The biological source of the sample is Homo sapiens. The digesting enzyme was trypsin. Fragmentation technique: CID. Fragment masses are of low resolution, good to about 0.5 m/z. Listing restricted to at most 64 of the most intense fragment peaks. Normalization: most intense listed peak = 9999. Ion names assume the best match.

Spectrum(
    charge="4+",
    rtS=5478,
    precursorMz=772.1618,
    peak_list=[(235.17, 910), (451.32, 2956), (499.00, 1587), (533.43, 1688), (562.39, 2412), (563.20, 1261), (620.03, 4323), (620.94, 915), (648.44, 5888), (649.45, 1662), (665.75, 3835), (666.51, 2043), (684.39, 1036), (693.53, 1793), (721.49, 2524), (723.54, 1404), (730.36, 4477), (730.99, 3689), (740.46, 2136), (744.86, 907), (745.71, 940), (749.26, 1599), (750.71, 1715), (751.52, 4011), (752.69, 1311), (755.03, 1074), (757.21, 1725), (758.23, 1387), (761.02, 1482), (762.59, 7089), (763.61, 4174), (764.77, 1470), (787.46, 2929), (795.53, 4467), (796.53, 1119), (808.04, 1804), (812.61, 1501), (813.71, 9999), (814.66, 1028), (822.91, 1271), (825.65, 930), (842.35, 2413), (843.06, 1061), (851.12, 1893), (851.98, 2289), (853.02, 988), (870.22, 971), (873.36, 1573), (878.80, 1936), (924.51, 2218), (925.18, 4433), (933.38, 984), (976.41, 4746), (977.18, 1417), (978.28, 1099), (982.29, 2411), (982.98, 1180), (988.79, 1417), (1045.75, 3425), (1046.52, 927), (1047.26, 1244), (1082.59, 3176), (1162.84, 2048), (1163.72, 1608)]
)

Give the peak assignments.
451.32 y(1)+ +K(+304.21), 665.75 y(3)+ +TI, 762.59 y(4)+ +P, 499.00 y(6)++ +PH, 730.36 y(10)++, 851.12 y(12)++ +QI, 924.51 y(13)++ +F, 982.29 y(14)++ +D, 620.03 b(8)++, 693.53 b(9)++ +F, 813.71 b(11)++ +QI, 878.80 b(12)++ +E, 988.79 b(14)++ +GY, 1045.75 b(15)++ +N, 1162.84 b(17)++ +PH, 808.04 b(18)+++ +P, 763.61 y(4)+ isotope

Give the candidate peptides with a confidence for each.
1. IDDFK(+304.21)AEDFQIEGYNPHPTIK(+304.21) (confidence 0.99)

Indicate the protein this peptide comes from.
Thymidylate synthase (TYMS, P04818), residues 288 to 308.